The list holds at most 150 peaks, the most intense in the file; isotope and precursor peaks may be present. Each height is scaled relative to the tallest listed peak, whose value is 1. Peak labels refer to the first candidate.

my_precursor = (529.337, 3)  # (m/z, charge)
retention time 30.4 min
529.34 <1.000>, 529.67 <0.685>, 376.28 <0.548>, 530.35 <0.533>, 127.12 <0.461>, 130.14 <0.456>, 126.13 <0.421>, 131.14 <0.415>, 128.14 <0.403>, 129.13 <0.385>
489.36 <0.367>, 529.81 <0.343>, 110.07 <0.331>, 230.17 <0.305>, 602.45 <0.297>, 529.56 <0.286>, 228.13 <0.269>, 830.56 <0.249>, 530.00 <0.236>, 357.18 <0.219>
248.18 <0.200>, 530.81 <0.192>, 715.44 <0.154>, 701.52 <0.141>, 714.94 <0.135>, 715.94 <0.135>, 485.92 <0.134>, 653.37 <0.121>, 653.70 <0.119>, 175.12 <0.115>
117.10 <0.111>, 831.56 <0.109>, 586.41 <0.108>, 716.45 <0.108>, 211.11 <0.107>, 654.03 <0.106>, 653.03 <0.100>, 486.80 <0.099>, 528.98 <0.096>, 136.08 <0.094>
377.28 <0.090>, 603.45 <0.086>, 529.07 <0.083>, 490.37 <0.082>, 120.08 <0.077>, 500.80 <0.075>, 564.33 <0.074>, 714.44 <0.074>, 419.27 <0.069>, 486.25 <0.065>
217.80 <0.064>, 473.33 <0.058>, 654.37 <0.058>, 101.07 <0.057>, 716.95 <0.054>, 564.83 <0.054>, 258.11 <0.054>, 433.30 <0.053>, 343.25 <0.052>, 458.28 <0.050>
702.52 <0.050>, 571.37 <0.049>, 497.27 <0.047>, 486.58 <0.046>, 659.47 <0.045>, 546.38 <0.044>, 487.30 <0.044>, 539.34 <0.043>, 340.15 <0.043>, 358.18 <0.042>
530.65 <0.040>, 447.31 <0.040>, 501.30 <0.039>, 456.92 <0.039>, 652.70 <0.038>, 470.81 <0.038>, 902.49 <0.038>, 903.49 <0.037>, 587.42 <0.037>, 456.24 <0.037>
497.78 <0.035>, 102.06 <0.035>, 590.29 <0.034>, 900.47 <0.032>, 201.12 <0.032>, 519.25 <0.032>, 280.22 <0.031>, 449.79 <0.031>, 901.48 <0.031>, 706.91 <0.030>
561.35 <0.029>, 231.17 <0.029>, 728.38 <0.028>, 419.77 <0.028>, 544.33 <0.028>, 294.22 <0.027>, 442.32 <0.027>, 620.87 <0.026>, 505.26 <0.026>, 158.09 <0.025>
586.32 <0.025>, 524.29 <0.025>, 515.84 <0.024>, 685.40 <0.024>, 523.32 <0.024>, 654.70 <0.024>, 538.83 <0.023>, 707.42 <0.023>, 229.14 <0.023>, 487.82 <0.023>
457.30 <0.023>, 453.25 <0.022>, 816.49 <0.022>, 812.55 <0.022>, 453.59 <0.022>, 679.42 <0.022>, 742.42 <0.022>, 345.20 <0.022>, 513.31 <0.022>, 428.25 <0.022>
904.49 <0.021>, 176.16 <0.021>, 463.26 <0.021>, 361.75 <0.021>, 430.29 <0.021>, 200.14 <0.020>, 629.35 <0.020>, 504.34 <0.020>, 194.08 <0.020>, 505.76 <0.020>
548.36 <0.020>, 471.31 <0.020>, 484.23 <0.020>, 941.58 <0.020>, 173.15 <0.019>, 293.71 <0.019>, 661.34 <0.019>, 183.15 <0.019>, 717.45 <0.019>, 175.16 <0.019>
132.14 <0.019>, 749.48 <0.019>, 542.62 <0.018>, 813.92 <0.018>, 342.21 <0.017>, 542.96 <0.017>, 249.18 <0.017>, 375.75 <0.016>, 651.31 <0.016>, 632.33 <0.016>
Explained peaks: 376.28 [y1], 489.36 [y2], 586.41 [y3], 293.71 [y3²⁺], 749.48 [y4], 294.22 [b1²⁺], 375.75 [b2²⁺], 419.27 [b3²⁺], 500.80 [b4²⁺], 529.34 [parent³⁺], 136.08 [imm Y], 230.17 [cleaved tag], 126.13 [tag reporter], 127.12 [tag reporter], 128.14 [tag reporter], 129.13 [tag reporter], 130.14 [tag reporter], 131.14 [tag reporter], 132.14 [tag reporter M+1], 231.17 [cleaved tag M+1], 377.28 [y1 M+1], 419.77 [b3²⁺ M+1], 490.37 [y2 M+1], 501.30 [b4²⁺ M+1], 529.67 [parent³⁺ M+1], 587.42 [y3 M+1]
Proposed sequence: [TMT6plex]-K[TMT6plex]YSYPLK[TMT6plex] [confident, 99%]
Modified residues: a TMT 6/10/11-plex tag on the N-terminus, a TMT 6/10/11-plex tag on K1 and a TMT 6/10/11-plex tag on K7
Chemical formula: C68[13C]12H127N12[15N]3O17
Calculated mass: 1584.9848 Da
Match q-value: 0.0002
Neutral mass: 1584.989 Da
Order not shown by the fragments: none

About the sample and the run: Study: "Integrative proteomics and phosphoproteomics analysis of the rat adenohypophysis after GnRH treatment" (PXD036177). Source species: Rattus norvegicus. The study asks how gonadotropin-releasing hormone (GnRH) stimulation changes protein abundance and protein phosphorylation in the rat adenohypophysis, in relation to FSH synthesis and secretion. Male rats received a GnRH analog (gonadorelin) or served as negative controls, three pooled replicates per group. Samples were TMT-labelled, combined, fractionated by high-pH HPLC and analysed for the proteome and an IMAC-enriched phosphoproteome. Recorded for this sample: material: adenohypophysis; multiplexed conditions: negative control and GnRH (gonadorelin) treated. Digestion of the proteins employed trypsin. The mass spectrometer used was Q Exactive HF, with HCD as the fragmentation method.